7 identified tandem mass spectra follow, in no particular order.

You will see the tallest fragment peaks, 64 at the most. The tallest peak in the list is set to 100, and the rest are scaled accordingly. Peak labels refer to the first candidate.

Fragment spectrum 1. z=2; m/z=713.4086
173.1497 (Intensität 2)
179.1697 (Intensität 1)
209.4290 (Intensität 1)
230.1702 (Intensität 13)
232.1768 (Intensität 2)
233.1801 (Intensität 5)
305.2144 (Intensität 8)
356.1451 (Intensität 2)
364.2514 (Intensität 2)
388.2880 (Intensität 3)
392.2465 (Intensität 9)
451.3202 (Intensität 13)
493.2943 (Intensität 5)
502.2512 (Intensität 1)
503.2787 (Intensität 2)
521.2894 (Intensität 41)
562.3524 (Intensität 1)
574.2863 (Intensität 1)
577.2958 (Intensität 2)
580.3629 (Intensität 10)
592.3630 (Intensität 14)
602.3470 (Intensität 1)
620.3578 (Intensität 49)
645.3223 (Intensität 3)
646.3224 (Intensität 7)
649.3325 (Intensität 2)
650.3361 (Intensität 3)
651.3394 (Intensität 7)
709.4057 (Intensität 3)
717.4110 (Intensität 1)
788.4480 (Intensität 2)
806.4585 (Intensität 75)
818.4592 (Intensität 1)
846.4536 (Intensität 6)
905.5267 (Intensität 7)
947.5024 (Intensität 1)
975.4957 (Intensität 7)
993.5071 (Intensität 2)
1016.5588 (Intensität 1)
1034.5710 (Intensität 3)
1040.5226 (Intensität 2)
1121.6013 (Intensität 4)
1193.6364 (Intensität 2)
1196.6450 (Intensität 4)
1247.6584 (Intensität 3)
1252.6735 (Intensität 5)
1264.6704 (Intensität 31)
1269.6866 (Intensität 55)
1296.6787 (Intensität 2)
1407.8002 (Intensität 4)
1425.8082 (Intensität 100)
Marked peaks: 305.2144 intact tag; 356.1451 internal PEE; 364.2514 a1; 392.2465 b1; 451.3202 y1; 493.2943 a2; 503.2787 b2-H2O; 521.2894 b2; 562.3524 y2-H2O; 580.3629 y2; 592.3630 a3; 602.3470 b3-H2O; 620.3578 b3; 709.4057 y3; 717.4110 b4; 788.4480 y4-H2O; 806.4585 y4; 818.4592 a5; 846.4536 b5; 905.5267 y5; 947.5024 a6; 975.4957 b6; 1016.5588 y6-H2O; 1034.5710 y6; 1425.8082 precursor
Candidate sequences:
* (+304.21)-SEVPEEK(+304.21) (99%)
Modifications: a TMTpro tag on the N-terminus and a TMTpro tag on K7
Calculated mass: 1424.8008 Da
Matched intensity: 68%
Cleavages seen: 6 of 6
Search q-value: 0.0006

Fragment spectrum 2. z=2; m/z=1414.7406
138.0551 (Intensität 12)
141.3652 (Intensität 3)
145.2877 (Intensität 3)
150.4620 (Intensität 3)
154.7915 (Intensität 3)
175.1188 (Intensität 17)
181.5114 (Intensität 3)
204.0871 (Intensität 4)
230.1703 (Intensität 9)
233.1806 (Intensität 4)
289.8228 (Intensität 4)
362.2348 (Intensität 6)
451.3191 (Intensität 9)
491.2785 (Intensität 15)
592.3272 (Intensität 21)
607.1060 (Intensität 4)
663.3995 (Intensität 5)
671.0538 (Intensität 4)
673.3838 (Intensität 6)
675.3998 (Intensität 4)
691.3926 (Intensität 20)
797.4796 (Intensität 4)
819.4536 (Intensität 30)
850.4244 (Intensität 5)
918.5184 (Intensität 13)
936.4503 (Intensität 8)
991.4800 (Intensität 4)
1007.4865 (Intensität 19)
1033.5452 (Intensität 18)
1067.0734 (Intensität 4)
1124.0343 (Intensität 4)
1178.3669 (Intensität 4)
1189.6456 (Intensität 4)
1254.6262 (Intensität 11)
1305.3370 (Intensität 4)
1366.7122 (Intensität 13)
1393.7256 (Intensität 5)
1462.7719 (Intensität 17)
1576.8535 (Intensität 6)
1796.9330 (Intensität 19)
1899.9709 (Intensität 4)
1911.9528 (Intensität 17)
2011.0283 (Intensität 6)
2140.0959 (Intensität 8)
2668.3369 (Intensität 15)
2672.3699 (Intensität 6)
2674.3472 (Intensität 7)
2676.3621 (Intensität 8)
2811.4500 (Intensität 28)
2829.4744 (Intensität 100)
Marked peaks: 175.1188 y1; 362.2348 b1; 491.2785 b2; 592.3272 b3; 663.3995 a4; 673.3838 b4-H2O; 691.3926 b4; 819.4536 b5; 918.5184 b6; 936.4503 y9; 1007.4865 y10; 1033.5452 b7; 1366.7122 y13; 1462.7719 b11
Candidate sequences:
* (+304.21)-GETVQVDTTNILFVASGAFNGLDR (90%)
Modifications: a TMTpro tag on the N-terminus
Calculated mass: 2827.4677 Da
Matched intensity: 37%
Cleavages seen: 11 of 23
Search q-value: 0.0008

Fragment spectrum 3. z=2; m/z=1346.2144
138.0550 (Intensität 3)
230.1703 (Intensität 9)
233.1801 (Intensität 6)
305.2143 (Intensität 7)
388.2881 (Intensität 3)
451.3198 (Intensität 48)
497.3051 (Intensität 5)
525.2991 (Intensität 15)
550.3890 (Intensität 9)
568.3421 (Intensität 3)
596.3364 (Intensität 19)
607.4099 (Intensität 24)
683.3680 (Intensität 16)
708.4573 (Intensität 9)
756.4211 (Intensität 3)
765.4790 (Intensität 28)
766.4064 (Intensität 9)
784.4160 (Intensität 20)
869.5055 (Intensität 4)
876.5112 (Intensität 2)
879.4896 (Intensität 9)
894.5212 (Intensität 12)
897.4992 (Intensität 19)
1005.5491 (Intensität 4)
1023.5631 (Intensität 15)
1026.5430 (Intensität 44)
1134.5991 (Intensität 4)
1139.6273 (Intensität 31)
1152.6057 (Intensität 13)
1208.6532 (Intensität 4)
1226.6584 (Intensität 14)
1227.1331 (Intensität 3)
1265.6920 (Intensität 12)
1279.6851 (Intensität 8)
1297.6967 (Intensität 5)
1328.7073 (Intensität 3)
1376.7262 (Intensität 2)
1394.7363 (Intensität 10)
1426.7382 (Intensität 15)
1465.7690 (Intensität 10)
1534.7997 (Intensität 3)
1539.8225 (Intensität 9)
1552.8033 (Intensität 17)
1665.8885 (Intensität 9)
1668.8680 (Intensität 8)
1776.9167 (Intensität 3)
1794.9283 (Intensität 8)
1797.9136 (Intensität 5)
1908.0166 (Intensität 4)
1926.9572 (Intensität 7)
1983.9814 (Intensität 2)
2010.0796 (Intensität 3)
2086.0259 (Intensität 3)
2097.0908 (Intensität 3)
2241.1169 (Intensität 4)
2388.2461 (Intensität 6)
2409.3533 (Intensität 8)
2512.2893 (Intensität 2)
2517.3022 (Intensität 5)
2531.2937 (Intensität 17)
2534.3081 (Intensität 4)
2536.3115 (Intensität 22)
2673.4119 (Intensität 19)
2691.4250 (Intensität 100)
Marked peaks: 305.2143 intact tag; 451.3198 y1; 497.3051 a2; 525.2991 b2; 550.3890 y2; 568.3421 a3; 596.3364 b3; 607.4099 y3; 683.3680 b4; 708.4573 y4; 756.4211 a5; 765.4790 y5; 766.4064 b5-H2O; 784.4160 b5; 869.5055 a6; 876.5112 y6-H2O; 879.4896 b6-H2O; 894.5212 y6; 897.4992 b6; 1005.5491 y7-H2O; 1023.5631 y7; 1026.5430 b7; 1134.5991 y8-H2O; 1139.6273 b8; 1152.6057 y8; 1208.6532 b9-H2O; 1226.6584 b9; 1265.6920 y9; 1279.6851 b10-H2O; 1297.6967 b10; 1376.7262 y10-H2O; 1394.7363 y10; 1426.7382 b11; 1465.7690 y11; 1534.7997 y12-H2O; 1539.8225 b12; 1552.8033 y12; 1665.8885 y13; 1668.8680 b13; 1776.9167 y14-H2O; 1794.9283 y14; 1797.9136 b14; 1908.0166 y15; 1926.9572 b15; 1983.9814 b16; 2241.1169 b19; 2691.4250 precursor
Candidate sequences:
* (+304.21)-GYASTIELSAELEEEGTGVK(+304.21) (99%)
Modifications: a TMTpro tag on the N-terminus and a TMTpro tag on K20
Calculated mass: 2690.4148 Da
Matched intensity: 84%
Cleavages seen: 18 of 19
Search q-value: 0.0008

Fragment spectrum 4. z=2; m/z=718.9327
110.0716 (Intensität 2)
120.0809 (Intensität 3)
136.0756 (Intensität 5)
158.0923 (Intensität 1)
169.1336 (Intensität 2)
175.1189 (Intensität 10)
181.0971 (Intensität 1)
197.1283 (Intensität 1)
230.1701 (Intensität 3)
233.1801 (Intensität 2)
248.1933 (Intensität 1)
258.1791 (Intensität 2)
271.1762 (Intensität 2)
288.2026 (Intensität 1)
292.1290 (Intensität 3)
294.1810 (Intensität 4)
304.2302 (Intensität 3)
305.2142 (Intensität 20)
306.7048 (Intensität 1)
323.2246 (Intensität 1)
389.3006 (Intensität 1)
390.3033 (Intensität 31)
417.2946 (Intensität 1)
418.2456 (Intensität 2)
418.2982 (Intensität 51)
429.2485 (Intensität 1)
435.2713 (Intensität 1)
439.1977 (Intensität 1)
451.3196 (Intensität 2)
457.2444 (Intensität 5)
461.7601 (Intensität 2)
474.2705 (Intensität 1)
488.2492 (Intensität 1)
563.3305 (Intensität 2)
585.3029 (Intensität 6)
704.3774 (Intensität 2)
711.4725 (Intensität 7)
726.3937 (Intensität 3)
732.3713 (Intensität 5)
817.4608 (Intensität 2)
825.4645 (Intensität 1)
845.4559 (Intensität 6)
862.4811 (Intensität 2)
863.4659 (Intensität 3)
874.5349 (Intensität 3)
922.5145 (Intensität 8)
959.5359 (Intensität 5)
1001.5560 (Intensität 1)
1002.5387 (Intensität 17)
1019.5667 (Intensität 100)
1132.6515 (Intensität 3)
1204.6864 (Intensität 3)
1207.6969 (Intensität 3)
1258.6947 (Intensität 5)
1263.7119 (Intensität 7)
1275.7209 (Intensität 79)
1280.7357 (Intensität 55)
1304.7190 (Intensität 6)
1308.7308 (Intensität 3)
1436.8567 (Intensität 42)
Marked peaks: 120.0809 imm F; 136.0756 imm Y; 158.0923 y1-NH3; 169.1336 internal PV-CO; 175.1189 y1; 197.1283 internal PV; 271.1762 y2-NH3; 288.2026 y2; 292.1290 internal YQ; 294.1810 internal PPV; 305.2142 intact tag; 390.3033 a1; 418.2456 y3-NH3; 418.2982 b1; 435.2713 y3; 439.1977 internal YQF; 457.2444 internal PPVY; 461.7601 y7 2+; 488.2492 internal PVYQ; 563.3305 y4; 585.3029 internal PPVYQ; 711.4725 b4; 726.3937 y5; 732.3713 internal PPVYQF; 825.4645 y6; 874.5349 b5; 922.5145 y7; 1002.5387 y8-NH3; 1019.5667 y8; 1436.8567 precursor
Candidate sequences:
* (+304.21)-IPPVYQFLR (99%)
Modifications: a TMTpro tag on the N-terminus
Calculated mass: 1435.8512 Da
Matched intensity: 62%
Cleavages seen: 8 of 8
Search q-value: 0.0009

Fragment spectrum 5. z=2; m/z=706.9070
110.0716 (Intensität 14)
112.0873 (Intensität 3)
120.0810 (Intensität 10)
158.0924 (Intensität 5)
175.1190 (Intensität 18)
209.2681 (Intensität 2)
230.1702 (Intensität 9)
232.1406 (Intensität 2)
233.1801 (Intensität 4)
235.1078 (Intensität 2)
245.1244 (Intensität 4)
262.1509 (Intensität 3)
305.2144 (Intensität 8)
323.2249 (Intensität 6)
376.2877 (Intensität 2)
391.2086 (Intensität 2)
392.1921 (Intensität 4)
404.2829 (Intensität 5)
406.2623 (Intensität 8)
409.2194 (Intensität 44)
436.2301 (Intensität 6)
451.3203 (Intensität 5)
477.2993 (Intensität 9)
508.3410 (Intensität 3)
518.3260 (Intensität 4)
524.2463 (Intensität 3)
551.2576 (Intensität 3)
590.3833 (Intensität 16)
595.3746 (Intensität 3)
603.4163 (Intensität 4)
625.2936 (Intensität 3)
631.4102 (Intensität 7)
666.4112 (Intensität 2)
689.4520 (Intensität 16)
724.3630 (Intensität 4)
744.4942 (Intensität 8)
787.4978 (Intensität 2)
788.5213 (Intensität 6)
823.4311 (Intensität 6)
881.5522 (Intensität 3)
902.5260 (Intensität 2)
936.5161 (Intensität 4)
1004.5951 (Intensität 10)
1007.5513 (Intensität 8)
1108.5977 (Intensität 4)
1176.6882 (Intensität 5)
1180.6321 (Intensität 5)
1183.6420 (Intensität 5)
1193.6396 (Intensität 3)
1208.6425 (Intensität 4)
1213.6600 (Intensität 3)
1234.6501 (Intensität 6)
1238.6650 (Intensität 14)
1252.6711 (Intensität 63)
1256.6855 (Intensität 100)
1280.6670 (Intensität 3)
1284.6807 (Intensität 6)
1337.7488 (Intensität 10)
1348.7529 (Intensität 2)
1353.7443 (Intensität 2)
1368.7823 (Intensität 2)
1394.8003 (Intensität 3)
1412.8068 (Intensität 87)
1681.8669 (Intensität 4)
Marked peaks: 112.0873 imm R-NH3; 120.0810 imm F; 158.0924 y1-NH3; 175.1190 y1; 245.1244 y2-NH3; 262.1509 y2; 305.2144 intact tag; 391.2086 y3-H2O; 392.1921 y3-NH3; 406.2623 b1; 409.2194 y3; 477.2993 b2; 524.2463 y4; 590.3833 b3; 625.2936 y5; 689.4520 b4; 724.3630 y6; 788.5213 b5; 823.4311 y7; 936.5161 y8; 1004.5951 b7; 1007.5513 y9; 1412.8068 precursor
Candidate sequences:
* (+304.21)-TAIVVTDFSR (99%)
Modifications: a TMTpro tag on the N-terminus
Calculated mass: 1411.7996 Da
Matched intensity: 45%
Cleavages seen: 9 of 9
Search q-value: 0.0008

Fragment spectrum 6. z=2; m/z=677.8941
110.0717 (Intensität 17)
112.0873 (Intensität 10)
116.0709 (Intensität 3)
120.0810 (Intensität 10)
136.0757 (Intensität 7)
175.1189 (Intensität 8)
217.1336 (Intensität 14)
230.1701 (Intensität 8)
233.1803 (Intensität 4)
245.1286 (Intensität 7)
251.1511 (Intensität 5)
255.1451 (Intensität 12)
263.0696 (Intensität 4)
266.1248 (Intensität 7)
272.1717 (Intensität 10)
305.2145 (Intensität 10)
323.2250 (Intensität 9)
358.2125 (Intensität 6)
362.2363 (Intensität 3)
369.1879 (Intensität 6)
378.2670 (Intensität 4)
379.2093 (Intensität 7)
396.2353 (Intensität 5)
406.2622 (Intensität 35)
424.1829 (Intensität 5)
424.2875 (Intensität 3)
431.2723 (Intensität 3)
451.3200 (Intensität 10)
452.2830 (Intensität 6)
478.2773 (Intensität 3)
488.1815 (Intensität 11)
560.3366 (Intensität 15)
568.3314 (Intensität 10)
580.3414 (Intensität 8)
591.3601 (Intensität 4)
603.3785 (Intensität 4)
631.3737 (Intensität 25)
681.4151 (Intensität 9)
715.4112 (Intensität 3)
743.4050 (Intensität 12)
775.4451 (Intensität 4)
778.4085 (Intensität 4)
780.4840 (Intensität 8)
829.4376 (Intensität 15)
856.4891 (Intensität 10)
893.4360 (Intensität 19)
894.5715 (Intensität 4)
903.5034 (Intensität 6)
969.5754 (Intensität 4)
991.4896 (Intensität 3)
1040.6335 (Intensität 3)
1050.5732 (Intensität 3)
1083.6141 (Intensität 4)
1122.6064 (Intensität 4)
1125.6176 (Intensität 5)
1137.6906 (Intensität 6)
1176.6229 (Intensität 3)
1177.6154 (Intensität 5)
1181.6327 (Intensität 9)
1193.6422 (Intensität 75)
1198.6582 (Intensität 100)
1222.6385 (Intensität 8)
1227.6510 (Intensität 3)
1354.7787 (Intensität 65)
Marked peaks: 112.0873 imm R-NH3; 120.0810 imm F; 136.0757 imm Y; 175.1189 y1; 255.1451 y2-NH3; 272.1717 y2; 305.2145 intact tag; 369.1879 y3-NH3; 424.2875 a1; 452.2830 b1; 580.3414 b2; 715.4112 a3; 743.4050 b3; 775.4451 y6; 856.4891 b4; 903.5034 y7; 969.5754 b5; 1083.6141 b6; 1354.7787 precursor
Candidate sequences:
* (+304.21)-FQYLLNPR (99%)
Modifications: a TMTpro tag on the N-terminus
Calculated mass: 1353.7730 Da
Matched intensity: 28%
Cleavages seen: 7 of 7
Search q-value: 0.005

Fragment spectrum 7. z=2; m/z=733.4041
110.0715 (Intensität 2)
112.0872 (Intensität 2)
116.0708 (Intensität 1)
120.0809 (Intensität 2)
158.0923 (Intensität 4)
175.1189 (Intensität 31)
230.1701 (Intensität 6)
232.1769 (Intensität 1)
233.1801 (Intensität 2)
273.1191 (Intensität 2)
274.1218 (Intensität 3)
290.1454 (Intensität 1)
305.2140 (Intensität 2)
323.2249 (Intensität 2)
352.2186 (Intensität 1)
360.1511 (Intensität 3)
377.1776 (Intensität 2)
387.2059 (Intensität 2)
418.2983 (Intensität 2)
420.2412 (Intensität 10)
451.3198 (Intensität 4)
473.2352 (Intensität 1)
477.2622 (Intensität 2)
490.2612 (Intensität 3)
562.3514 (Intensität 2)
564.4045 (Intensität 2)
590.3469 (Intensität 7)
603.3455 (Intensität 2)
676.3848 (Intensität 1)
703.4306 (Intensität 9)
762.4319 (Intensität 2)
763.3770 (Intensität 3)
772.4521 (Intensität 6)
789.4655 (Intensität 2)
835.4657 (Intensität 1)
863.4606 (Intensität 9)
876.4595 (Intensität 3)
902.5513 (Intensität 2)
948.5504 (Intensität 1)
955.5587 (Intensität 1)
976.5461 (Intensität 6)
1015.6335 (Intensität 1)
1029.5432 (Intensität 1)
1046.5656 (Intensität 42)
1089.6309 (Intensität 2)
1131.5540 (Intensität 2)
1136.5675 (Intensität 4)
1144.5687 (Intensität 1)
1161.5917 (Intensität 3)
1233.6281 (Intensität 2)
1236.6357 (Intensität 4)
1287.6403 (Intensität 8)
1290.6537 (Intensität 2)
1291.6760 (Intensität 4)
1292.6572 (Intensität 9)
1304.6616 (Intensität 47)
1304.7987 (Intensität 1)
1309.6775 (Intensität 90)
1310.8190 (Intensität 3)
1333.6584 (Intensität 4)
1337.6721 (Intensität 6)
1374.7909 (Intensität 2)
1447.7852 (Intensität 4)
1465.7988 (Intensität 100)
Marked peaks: 112.0872 imm R-NH3; 158.0923 y1-NH3; 175.1189 y1; 273.1191 y2-NH3; 290.1454 y2; 305.2140 intact tag; 360.1511 y3-NH3; 377.1776 y3; 387.2059 internal LLC(+57.02); 420.2412 b1; 473.2352 y4-NH3; 477.2622 b2; 490.2612 y4; 562.3514 a3; 590.3469 b3; 603.3455 y5; 703.4306 b4; 763.3770 y6; 835.4657 a5; 863.4606 b5; 876.4595 y7; 948.5504 a6; 976.5461 b6; 1029.5432 y9-NH3; 1046.5656 y9; 1089.6309 b7; 1291.6760 b9; 1465.7988 precursor
Candidate sequences:
* (+304.21)-DGLLC(+57.02)LLSDR (99%)
Modifications: a TMTpro tag on the N-terminus and carbamidomethylation on C5
Calculated mass: 1464.7931 Da
Matched intensity: 53%
Cleavages seen: 9 of 9
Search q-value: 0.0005

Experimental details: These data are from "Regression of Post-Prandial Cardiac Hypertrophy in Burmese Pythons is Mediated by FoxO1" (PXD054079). Sample species: Python bivittatus. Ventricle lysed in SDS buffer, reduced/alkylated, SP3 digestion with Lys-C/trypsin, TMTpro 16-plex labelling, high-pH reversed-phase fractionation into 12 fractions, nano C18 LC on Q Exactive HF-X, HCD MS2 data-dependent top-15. Protein digestion was performed with trypsin. Note that the instrument was Q Exactive HF-X. Charge deconvolution was applied to those fragments whose charge was readable.